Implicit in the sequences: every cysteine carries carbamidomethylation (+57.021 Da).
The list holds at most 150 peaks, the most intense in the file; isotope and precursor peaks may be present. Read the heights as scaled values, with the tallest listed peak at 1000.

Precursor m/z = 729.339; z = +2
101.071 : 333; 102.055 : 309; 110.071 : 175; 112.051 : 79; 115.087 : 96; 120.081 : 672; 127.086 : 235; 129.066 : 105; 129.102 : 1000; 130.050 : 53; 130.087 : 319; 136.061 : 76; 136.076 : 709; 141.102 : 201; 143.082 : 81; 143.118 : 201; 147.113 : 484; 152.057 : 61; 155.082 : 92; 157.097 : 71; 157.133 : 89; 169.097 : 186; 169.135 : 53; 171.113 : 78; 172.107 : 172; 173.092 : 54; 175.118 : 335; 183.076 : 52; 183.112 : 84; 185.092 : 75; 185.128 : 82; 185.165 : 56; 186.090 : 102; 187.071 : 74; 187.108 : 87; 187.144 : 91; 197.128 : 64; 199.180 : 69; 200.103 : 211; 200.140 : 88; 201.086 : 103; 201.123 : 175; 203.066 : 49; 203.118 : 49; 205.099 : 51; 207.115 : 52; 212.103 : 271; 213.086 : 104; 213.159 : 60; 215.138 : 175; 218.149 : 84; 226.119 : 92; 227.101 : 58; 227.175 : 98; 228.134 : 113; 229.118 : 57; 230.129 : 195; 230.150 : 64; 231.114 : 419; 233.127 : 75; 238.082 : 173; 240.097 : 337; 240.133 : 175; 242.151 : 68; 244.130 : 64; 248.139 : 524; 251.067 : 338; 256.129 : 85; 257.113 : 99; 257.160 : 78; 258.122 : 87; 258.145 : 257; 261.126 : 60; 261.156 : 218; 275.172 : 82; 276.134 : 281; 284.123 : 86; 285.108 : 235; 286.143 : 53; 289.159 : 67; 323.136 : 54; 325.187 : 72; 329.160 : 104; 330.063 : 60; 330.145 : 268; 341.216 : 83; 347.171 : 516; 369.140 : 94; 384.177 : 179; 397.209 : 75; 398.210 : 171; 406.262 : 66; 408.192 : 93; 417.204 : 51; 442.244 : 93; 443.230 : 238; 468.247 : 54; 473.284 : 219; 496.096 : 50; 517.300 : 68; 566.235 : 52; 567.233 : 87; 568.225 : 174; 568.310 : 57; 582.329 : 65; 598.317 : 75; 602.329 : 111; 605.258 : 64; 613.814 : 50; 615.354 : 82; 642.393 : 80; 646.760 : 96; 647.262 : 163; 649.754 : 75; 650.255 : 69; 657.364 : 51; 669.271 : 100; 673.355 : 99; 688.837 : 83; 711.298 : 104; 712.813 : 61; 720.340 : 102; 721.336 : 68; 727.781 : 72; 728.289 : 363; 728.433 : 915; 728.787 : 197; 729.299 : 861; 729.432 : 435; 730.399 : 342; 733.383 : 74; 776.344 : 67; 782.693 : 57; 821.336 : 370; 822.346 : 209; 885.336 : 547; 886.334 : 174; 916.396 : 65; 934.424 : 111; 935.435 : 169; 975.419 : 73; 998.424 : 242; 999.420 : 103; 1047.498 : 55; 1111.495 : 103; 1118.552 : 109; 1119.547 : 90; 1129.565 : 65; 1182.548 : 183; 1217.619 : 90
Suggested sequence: QFALLSETCM[+15.9949]NK
P(correct): 99%
Explained intensity: 32%
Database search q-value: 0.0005
Protein's organism: Chlorella vulgaris
Order not fixed by the main ion series: Q1-F2, S6-E7
Peak annotations: 101.071: a1 | 102.055: immonium E | 120.081: immonium F | 129.102: y1-H2O | 130.087: y1-NH3 | 147.113: y1 | 244.130: y2-NH3 | 248.139: a2 | 258.122: b2-H2O | 261.156: y2 | 276.134: b2 | 329.160: b3-H2O | 330.145: b3-NH3 | 347.171: b3 | 408.192: y3 | 442.244: b4-H2O | 443.230: b4-NH3 | 568.225: y4 | 669.271: y5 | 720.340: p-H2O^2+ | 885.336: y7 | 886.334: y7 M+1 | 934.424: y8-CH4SO | 998.424: y8 | 999.420: y8 M+1 | 1111.495: y9 | 1118.552: y10-CH4SO | 1119.547: y10-CH4SO M+1 | 1182.548: y10

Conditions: The analysed material came from Chlorella vulgaris. Experimental condition: material: whole cells; treatment: spark discharge; extract: pellet; time: directly processed. The proteins underwent trypsin digestion. Fragmentation: HCD; instrument: Q Exactive.